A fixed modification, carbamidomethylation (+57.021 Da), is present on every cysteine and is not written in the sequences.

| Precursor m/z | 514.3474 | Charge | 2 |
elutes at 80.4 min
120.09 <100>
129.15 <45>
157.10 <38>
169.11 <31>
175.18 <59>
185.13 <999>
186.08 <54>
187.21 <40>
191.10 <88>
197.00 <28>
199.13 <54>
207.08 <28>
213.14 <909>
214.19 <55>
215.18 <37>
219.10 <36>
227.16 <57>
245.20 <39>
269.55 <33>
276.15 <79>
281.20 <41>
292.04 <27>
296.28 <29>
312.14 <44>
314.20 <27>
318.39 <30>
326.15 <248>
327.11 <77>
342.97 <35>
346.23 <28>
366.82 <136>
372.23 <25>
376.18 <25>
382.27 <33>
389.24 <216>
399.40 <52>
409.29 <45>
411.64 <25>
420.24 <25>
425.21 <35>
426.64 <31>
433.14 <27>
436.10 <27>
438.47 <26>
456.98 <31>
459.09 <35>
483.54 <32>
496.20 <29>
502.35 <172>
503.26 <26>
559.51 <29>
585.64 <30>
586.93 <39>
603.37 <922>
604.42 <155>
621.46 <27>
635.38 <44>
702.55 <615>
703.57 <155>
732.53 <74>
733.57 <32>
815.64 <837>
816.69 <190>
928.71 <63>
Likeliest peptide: VLLVTLLTR
Est. probability: 0.99
Mods: none
Elemental formula: C48H90N12O12
Calculated mass: 1026.6801 Da
Backbone bonds with an ion: 8 of 8
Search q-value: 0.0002
Ions assigned: {"a2": 185.13, "y5": 603.37, "b2": 213.14, "y7": 815.64, "y6": 702.55, "b3": 326.15, "y3": 389.24, "y7 13C": 816.69, "y4": 502.35, "y5 13C": 604.42, "y6 13C": 703.57, "y2": 276.15, "y8": 928.71, "y1": 175.18, "y1-H2O": 157.10, "b6-H2O": 621.46, "y4 13C": 503.26, "y3-NH3": 372.23}

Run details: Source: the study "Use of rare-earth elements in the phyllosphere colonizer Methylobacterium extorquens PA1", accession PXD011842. The specimen is from Methylorubrum extorquens PA1. Sample details: strain: PA1; material: bacterial cells. The enzyme used for digestion was trypsin. Recorded with HCD fragmentation (instrument: Orbitrap Fusion). Low-resolution MS/MS; allow 0.5 m/z on fragment masses.